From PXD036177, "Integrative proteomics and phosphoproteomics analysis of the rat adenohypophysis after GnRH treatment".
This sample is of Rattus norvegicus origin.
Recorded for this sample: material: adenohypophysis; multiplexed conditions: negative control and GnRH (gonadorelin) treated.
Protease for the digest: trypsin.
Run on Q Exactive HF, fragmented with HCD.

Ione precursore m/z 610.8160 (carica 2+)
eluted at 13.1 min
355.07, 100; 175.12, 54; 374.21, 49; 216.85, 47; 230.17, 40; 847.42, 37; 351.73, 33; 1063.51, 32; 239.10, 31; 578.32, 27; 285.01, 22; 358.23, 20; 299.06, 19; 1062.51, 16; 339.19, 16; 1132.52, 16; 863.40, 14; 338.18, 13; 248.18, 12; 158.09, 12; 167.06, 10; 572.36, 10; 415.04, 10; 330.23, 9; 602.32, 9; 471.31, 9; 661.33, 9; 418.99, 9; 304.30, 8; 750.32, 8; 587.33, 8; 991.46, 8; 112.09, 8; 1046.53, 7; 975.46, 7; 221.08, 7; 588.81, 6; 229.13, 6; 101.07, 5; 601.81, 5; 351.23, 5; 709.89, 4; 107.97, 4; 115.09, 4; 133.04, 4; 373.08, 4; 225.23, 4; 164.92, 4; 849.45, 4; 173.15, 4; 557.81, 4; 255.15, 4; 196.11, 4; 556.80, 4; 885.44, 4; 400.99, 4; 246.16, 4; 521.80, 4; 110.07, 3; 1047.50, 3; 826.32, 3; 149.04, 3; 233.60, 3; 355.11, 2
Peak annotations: 175.12 = y1; 374.21 = y3; 230.17 = cleaved tag; 847.42 = b5; 358.23 = b1; 863.40 = y7; 158.09 = y1-NH3; 572.36 = b3; 330.23 = a1; 471.31 = b2; 750.32 = y6; 112.09 = R-NH3 immonium; 1046.53 = b7; 975.46 = b6; 229.13 = y2-NH3; 101.07 = Q immonium; 601.81 = precursor-H2O^2; 133.04 = C(cam) immonium; 246.16 = y2
Peptide candidates:
- (+229.16)-QLTC(+57.02)DQAR, probability 0.99
Modified residues: a TMT 6/10/11-plex tag on the N-terminus and carbamidomethylation on C4 | Chemical formula: C46[13C]4H86N15[15N]O17S | Precursor mass error: -0.6 ppm | Cleavages seen: 6 of 7